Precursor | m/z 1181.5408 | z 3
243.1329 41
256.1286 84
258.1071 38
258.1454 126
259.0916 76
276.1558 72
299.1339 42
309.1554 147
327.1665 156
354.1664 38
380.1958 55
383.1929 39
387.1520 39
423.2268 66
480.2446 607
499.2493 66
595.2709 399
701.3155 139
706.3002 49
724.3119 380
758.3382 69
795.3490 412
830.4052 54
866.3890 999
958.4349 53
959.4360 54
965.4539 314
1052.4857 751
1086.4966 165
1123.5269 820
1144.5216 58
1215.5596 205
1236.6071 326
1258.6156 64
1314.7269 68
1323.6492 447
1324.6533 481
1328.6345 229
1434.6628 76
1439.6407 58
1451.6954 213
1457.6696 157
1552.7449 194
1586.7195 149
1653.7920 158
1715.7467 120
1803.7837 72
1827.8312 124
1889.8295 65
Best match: APASATSDKEQELEEESSTTQSLASVAAEDGFEK (prob. 99%)
Modifications: none
Elemental formula: C146H232N38O64
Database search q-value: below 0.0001
Peak annotations:
  866.3890 y8
  1123.5269 y11
  1052.4857 y10
  480.2446 y4
  1324.6533 y13 iso1
  1323.6492 y13
  795.3490 y7
  595.2709 y5
  724.3119 y6
  1236.6071 y12
  965.4539 y9
  1328.6345 b13
  1451.6954 y14
  1215.5596 b12
  1552.7449 y15
  1086.4966 b11
  1653.7920 y16
  1457.6696 b14
  327.1665 b4
  1586.7195 b15
  309.1554 b4-18
  701.3155 b8
  258.1454 y2-18
  1827.8312 y18
  1715.7467 b16
  256.1286 int PAS
  1434.6628 y14-17
  259.0916 int EE
  276.1558 y2
  499.2493 b6
  423.2268 y3
  1889.8295 b18
  1439.6407 b14-18
  380.1958 b5-18
  959.4360 b10 iso1
  958.4349 b10
  706.3002 y6-18
  243.1329 int EL
  387.1520 int EQE
  258.1071 int EQ

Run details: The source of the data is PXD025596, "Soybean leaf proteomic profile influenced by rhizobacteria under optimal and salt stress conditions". The sample is from Glycine max. Peptides were produced with trypsin as the protease. Spectra from Q Exactive HF.